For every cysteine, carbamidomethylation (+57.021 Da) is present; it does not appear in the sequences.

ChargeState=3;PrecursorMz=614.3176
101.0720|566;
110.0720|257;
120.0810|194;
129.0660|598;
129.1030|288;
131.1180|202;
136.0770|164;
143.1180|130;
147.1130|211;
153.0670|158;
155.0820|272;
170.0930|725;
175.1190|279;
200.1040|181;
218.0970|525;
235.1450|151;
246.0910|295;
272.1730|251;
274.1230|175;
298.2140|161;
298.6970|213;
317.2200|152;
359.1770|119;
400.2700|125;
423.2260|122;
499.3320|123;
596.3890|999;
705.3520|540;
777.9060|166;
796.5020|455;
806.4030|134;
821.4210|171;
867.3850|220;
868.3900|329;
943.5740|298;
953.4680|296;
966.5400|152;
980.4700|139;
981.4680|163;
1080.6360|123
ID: GAASSNTGDHFSIPVKPR
Assignment confidence: confident, 99%
Theoretical neutral mass: 1839.9228 Da
Error: +4.5 ppm
Intensity explained: 46%
Backbone bonds with an ion: 11 of 17
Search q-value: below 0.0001
Source protein: Short-chain dehydrogenase/reductase SDR (NCU03893, Q7RZD4)
Protein positions: 64-81
Neutral mass: 1839.931 Da
Fragment ions: 101.0720 a2; 110.0720 imm(H); 120.0810 imm(F); 129.0660 b2; 175.1190 y1; 200.1040 b3; 272.1730 y2; 298.6970 y5(2+); 400.2700 y3; 499.3320 y4; 596.3890 y5; 777.9060 y14(2+); 796.5020 y7; 821.4210 y15(2+); 943.5740 y8; 1080.6360 y9

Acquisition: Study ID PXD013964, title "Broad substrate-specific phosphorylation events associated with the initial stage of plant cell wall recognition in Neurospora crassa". The sample is from Neurospora crassa. Conditions of this sample: strain: FGSC 2489; genotype: wild type; medium: Vogel's salts, pre-grown on 2% sucrose; treatment: D-xylose; dose: 2 mM; time: 2 minute. Proteins were subjected to digestion with trypsin. Recorded on Q Exactive.